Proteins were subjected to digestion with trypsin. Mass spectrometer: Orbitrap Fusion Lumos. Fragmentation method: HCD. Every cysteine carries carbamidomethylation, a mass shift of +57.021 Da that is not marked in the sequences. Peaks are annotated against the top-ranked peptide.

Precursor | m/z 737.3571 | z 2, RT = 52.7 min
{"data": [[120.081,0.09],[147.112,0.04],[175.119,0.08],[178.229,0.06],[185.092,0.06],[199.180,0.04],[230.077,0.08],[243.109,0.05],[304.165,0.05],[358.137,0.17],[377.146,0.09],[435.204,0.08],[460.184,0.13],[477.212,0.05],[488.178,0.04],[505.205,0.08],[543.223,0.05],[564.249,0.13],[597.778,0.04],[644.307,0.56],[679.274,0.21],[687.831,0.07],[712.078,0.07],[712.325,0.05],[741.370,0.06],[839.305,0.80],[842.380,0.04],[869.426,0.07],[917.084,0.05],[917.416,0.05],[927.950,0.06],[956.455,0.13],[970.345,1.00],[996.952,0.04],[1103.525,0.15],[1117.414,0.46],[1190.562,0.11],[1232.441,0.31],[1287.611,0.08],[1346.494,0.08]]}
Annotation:
m/z 147.112: y1
m/z 741.370: y6
m/z 869.426: y7
m/z 956.455: y8
m/z 1103.525: y9
m/z 1190.562: y10
m/z 1287.611: y11
m/z 644.307: y11^2
m/z 687.831: y12^2
m/z 120.081: Imm-F
Candidates:
1) VSPSFSQSCLAYK - 99%
Precursor error: +1.8 ppm
Matched intensity: 23%
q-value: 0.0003
Another precursor seems to contribute: GANDFMCDEMER [z=2] - y1 175.119, b3 243.109, y2 304.165, b4 358.137, y3 435.204, b5 505.205, y4 564.249, y5 679.274, y6 839.305, y7 970.345, y8 1117.414, y9 1232.441, y10 1346.494